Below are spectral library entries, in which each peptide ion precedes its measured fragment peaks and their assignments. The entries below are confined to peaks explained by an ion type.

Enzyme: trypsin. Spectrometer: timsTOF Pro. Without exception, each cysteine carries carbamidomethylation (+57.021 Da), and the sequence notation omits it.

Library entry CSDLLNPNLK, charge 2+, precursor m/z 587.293
<pre>
345.077 | 10 [b3-H2O]
357.212 | 9 [y3-NH3]
363.092 | 84 [b3]
374.237 | 8 [y3]
448.178 | 12 [a4]
471.286 | 100 [y4]
476.179 | 14 [b4]
571.251 | 12 [b5-H2O]
578.290 | 20 [p-H2O^2]
585.326 | 55 [y5]
698.408 | 74 [y6]
811.490 | 33 [y7]
909.489 | 9 [y8-NH3]
926.518 | 27 [y8]
1013.550 | 12 [y9]
1014.552 | 12 [y9 iso1]
</pre>
Chance of being right: 99%

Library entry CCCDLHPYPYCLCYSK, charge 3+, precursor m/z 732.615
<pre>
321.062 | 19 [b2]
423.635 | 15 [b6^2]
526.202 | 36 [int(CDLH)]
544.692 | 26 [b8-H2O^2]
545.734 | 67 [y8^2]
553.693 | 55 [b8^2]
557.232 | 32 [y4]
596.118 | 91 [b4]
627.262 | 58 [y9^2]
670.317 | 36 [y5]
675.787 | 66 [y10^2]
800.854 | 18 [y12^2]
818.267 | 13 [a6]
830.340 | 32 [y6]
846.266 | 47 [b6]
929.882 | 21 [y14-NH3^2]
938.387 | 69 [y14^2]
938.893 | 100 [y14^2 iso1]
1090.455 | 61 [y8]
</pre>
Chance of being right: 99%